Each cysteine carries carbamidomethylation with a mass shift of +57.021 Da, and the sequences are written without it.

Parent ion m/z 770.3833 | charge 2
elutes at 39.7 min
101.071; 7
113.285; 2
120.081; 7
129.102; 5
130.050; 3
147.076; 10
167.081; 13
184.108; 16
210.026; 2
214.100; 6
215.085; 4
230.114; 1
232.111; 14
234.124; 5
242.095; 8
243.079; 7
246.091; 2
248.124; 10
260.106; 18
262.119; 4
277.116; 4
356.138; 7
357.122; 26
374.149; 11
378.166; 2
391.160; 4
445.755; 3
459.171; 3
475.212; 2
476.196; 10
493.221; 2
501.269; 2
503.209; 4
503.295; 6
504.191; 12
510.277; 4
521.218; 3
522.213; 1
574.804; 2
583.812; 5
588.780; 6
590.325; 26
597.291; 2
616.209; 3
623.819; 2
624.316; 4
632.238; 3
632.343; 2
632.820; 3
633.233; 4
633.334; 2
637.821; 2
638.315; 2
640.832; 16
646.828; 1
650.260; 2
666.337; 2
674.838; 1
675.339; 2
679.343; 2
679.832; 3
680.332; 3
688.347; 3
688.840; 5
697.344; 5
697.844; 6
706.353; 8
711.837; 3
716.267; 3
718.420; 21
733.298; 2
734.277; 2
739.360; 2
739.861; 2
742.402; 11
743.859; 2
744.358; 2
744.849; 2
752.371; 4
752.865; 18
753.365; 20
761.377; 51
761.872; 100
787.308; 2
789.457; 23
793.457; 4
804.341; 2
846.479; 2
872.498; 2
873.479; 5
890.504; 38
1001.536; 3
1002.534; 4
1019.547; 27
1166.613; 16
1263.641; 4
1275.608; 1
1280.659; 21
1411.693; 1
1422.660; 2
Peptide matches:
1) QMNFETAKSRVTQ	0.99
PTMs: none; Monoisotopic mass: 1538.7511 Da; Share of listed intensity explained: 78%; Cleavages seen: 12 of 12; Precursor neutral mass: 1538.752 Da; Termini: one end was not made by the enzyme; Residues whose order the peaks leave open: none
Annotation: 101.071 -> a1 | 120.081 -> immonium F | 130.050 -> y1-NH3 | 147.076 -> y1 | 230.114 -> y2-H2O | 232.111 -> a2 | 234.124 -> internal NF-CO | 242.095 -> b2-H2O | 243.079 -> b2-NH3 | 246.091 -> internal MN | 248.124 -> y2 | 260.106 -> b2 | 262.119 -> internal NF | 277.116 -> internal FE | 356.138 -> b3-H2O | 357.122 -> b3-NH3 | 374.149 -> b3 | 378.166 -> internal FET | 391.160 -> internal NFE | 445.755 -> y8^2 | 493.221 -> a4 | 501.269 -> y9-H2O^2 | 503.209 -> b4-H2O | 503.295 -> y4 | 504.191 -> b4-NH3 | 510.277 -> y9^2 | 521.218 -> b4 | 574.804 -> y10-H2O^2 | 583.812 -> y10^2 | 588.780 -> b10-NH3^2 | 590.325 -> y5 | 597.291 -> b10^2 | 633.233 -> b5-NH3 | 637.821 -> b11-H2O^2 | 638.315 -> b11-NH3^2 | 640.832 -> y11^2 | 646.828 -> b11^2 | 650.260 -> b5 | 688.347 -> b12-H2O^2 | 688.840 -> b12-NH3^2 | 697.344 -> b12^2 | 697.844 -> y12-NH3^2 | 706.353 -> y12^2 | 718.420 -> y6 | 733.298 -> b6-H2O | 734.277 -> b6-NH3 | 761.377 -> parent-H2O^2 | 761.872 -> parent-NH3^2 | 789.457 -> y7 | 804.341 -> b7-H2O | 872.498 -> y8-H2O | 873.479 -> y8-NH3 | 890.504 -> y8 | 1001.536 -> y9-H2O | 1002.534 -> y9-H2O isotope | 1019.547 -> y9 | 1166.613 -> y10 | 1263.641 -> y11-NH3 | 1275.608 -> b11-NH3 | 1280.659 -> y11 | 1411.693 -> y12

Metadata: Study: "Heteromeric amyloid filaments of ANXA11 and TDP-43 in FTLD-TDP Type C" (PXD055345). Material from Homo sapiens was analysed. Recorded for this sample: material: prefrontal cortex, sarkosyl-insoluble filament extract; clinical group: FTLD-TDP type C; extract: sarkosyl-insoluble, chymotrypsin digest; fraction: 3. Digestion of the proteins employed chymotrypsin. The peptide ions were fragmented by HCD; the mass spectrometer was Q Exactive Plus.